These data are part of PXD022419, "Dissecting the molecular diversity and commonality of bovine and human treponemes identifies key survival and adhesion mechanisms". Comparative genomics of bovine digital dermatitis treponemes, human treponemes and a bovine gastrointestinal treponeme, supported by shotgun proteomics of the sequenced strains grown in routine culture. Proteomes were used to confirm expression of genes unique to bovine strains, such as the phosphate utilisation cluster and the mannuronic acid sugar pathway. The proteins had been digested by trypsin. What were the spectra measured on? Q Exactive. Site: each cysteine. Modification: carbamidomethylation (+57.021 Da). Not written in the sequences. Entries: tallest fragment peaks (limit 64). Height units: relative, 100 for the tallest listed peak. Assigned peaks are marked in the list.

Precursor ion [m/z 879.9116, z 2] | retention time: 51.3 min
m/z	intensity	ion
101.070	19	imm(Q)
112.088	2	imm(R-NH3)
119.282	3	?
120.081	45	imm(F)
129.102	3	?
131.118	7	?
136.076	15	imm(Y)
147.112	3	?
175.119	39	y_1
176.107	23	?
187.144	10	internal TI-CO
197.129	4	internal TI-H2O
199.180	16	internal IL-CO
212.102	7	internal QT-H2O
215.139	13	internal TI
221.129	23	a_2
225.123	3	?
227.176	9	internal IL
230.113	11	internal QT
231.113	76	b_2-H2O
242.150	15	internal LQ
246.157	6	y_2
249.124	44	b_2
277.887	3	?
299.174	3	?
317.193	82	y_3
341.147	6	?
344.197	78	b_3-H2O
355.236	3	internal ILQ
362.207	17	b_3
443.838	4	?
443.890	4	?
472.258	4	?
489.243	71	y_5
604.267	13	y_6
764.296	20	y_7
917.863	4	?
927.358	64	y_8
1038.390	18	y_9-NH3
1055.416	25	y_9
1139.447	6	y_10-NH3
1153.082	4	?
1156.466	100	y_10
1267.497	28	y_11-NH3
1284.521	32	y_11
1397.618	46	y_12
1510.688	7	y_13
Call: FTILQTQYCDGDAAR (confidence 99%)
Formula: C75H115N21O26S
Calculated monoisotopic mass: 1757.8043 Da
Precursor error: +2.5 ppm
Share of listed intensity explained: 93%
Backbone bonds with an ion: 12 of 14
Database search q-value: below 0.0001
From protein: Substrate-binding domain-containing protein (FUT82_05760, A0A0B7GZW5)
Neutral mass: 1757.809 Da